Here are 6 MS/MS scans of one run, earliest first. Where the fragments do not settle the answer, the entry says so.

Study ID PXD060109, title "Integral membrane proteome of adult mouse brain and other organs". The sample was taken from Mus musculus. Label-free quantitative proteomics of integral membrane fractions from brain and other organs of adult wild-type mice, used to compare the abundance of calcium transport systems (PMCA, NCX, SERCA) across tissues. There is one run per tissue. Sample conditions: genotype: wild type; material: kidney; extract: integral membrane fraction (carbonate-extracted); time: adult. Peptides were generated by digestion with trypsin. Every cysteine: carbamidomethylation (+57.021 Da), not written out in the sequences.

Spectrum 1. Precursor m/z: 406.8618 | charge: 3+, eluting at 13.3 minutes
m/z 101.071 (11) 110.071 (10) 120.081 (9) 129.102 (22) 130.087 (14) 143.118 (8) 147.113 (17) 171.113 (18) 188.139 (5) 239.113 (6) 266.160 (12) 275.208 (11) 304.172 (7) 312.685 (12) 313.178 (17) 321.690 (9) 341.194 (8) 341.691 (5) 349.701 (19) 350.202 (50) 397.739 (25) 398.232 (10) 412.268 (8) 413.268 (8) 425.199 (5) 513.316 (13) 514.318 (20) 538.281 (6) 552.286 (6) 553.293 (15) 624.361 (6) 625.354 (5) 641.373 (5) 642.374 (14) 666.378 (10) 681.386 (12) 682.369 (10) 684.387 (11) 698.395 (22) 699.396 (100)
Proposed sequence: unknown
Precursor neutral mass: 1217.564 Da

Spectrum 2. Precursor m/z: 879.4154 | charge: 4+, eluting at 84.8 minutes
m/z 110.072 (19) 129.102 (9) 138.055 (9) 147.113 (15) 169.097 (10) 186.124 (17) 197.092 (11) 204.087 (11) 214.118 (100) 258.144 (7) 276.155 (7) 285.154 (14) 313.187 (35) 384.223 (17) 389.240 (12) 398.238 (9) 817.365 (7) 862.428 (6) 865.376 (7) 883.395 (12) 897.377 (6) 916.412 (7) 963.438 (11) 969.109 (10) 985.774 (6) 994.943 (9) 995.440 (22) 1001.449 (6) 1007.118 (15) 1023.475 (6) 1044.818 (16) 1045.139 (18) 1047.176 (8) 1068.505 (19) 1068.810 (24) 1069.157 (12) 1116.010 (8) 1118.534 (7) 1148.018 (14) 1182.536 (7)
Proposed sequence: VNVALNSAVSHEPAHPVCPESHGEIMM[+15.9949]TDLEK, 50%; or VNVALNSAVSHEPAHPVCPESHGEIM[+15.9949]MTDLEK, 40%
Precursor neutral mass: 3513.632 Da
Assignments under the best match:
ion	m/z
b2	214.12
b3	313.19
y17++ M+1	995.44
immonium H	110.07
a2	186.12
b4	384.22
y1	147.11
int NVA	285.15
y7	883.40
y3	389.24
b2-NH3	197.09
int PA	169.10
y17++	994.94
int NVAL	398.24
y1-H2O	129.10
y2-H2O	258.14
y10-CH4SO	1118.53
y2	276.16
y10	1182.54
y7-H2O	865.38

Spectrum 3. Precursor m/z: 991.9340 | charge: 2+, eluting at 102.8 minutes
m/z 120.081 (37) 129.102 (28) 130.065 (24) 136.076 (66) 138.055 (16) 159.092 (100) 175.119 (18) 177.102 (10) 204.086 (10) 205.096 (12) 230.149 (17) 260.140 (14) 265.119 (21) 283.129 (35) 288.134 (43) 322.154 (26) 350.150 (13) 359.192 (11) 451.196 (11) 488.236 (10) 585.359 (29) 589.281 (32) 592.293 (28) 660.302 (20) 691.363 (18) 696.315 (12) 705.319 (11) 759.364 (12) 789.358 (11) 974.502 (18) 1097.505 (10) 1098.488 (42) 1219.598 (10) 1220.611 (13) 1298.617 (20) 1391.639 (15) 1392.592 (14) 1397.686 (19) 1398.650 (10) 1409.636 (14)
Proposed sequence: unknown
Precursor neutral mass: 1981.853 Da

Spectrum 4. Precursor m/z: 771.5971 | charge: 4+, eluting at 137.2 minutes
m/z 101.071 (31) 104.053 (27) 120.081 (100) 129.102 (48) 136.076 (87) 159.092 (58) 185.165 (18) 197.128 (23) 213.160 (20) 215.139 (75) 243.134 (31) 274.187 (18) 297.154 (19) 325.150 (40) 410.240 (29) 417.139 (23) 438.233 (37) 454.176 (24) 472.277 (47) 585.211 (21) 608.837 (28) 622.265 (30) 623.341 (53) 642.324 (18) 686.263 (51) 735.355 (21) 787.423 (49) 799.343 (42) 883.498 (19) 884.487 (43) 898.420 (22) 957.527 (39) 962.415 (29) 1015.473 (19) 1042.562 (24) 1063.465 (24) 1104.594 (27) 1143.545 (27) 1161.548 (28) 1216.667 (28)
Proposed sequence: EILGDRDSFQWDDLAQMTYLTMCM[+15.9949]K, 85%; or anything else, 15%
Monoisotopic mass: 3082.3545 Da
Precursor mass error: +1.6 ppm
Precursor neutral mass: 3082.359 Da
Assignments:
ion	m/z
immonium F	120.08
immonium Y	136.08
a2	215.14
immonium W	159.09
y5	686.26
y1-H2O	129.10
y6	799.34
immonium Q	101.07
b2	243.13
y5-CH4SO	622.27
y7	962.42
b10	1161.55
b10-H2O	1143.55
immonium M	104.05
y8	1063.47
y3	454.18
int WDD	417.14
y4	585.21
b9-H2O	1015.47

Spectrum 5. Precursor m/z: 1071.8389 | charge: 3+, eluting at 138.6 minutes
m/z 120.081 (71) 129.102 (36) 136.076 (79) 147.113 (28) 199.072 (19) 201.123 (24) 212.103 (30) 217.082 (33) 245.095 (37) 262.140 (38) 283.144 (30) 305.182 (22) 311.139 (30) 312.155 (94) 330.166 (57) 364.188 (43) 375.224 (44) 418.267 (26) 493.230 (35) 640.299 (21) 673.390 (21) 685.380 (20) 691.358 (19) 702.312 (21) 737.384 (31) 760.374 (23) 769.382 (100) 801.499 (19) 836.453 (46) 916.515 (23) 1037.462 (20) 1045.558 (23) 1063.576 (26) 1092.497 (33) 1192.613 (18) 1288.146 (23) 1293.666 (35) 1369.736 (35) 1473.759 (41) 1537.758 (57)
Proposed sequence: DTLYFMDDAEKTFVPM[+15.9949]TENIYNAIIDK, 99%
Monoisotopic mass: 3212.4934 Da
Precursor mass error: +0.5 ppm
Precursor neutral mass: 3212.495 Da
Assignments:
ion	m/z
y13++	769.38
b3-H2O	312.16
immonium Y	136.08
immonium F	120.08
y13	1537.76
b3	330.17
y7	836.45
y3	375.22
y13-CH4SO	1473.76
y2	262.14
int PM[+15.9949]	245.10
y1-H2O	129.10
y11	1293.67
b4	493.23
b2	217.08
y13-CH4SO++	737.38
int YF-CO	283.14
int YF	311.14
y1	147.11
y9	1063.58
y9-H2O	1045.56
y13-H2O++	760.37
int PM[+15.9949]TENI	702.31
y6	673.39
b5	640.30
b2-H2O	199.07
y10	1192.61

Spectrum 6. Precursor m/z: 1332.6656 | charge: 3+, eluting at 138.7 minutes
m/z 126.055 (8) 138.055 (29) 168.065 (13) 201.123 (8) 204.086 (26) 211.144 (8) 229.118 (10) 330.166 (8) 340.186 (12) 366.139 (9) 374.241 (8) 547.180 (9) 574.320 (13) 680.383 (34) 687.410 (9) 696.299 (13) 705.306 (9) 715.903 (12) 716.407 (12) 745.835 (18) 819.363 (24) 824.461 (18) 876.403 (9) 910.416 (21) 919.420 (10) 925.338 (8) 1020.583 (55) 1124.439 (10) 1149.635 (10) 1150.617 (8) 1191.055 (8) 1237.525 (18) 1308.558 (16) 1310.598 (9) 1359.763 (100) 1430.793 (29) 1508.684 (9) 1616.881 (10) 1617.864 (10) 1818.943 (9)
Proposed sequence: DMGDQPSGHQAIATVEISIVENSWAPLEPVHLAENLK, 99%
Monoisotopic mass: 3994.9735 Da
Precursor mass error: +0.4 ppm
Precursor neutral mass: 3994.975 Da
Assignments:
ion	m/z
y12	1359.76
y9	1020.58
y12++	680.38
y13	1430.79
b16++	819.36
b18-H2O++	910.42
b15-H2O++	745.84
b12	1237.53
y7	824.46
b13	1308.56
y5	574.32
b14-H2O++	696.30
y13++ M+1	716.41
int PLE	340.19
y13++	715.90
y10	1149.64
b11	1124.44
y14	1616.88
int VE	229.12
b18++	919.42
b25-NH3++	1310.60
b14++	705.31
b5	547.18
y6	687.41
b15	1508.68
int TV	201.12
b9	925.34
y3	374.24
int TVE	330.17
int PL	211.14